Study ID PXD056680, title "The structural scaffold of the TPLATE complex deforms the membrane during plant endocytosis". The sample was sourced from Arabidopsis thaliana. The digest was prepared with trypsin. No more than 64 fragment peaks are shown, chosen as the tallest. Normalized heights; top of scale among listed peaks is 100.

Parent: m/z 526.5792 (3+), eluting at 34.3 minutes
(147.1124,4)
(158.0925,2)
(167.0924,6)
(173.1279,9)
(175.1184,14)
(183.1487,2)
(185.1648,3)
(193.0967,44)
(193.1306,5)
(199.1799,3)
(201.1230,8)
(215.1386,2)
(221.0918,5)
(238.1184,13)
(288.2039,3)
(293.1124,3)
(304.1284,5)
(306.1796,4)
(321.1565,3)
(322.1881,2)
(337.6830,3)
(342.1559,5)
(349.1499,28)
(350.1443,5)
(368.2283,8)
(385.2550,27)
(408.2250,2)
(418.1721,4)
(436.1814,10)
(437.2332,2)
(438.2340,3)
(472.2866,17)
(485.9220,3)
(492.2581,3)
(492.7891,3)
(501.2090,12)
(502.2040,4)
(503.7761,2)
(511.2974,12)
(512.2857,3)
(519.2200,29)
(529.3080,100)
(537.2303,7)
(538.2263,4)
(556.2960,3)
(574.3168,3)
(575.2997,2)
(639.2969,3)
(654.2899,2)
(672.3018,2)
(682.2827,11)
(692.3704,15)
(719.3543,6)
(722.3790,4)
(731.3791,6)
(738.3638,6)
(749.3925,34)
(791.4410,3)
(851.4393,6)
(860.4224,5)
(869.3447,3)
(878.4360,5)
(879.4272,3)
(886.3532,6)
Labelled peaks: 158.0925 (y1-NH3), 175.1184 (y1), 193.0967 (a1), 193.1306 (y3++), 221.0918 (b1), 288.2039 (y2), 293.1124 (internal YE), 321.1565 (a2), 337.6830 (y6-H2O++), 349.1499 (b2), 368.2283 (y3-NH3), 385.2550 (y3), 418.1721 (b3-H2O), 436.1814 (b3), 472.2866 (y4), 511.2974 (y5-H2O), 512.2857 (y5-NH3), 519.2200 (b4-H2O), 529.3080 (y5), 537.2303 (b4), 682.2827 (b5-H2O), 692.3704 (y6), 731.3791 (y7-H2O), 749.3925 (y7), 860.4224 (y8-H2O), 878.4360 (y8), 886.3532 (b7)
Likeliest peptide: (+57.02)-YQSTYEGYGSPIR [90%]
Elemental formula: C70H100N18O24
Calculated mass: 1576.7158 Da
Precursor error: -0.0 ppm
Intensity explained: 72%
Cleavages seen: 12 of 12
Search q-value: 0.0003
Neutral mass: 1576.716 Da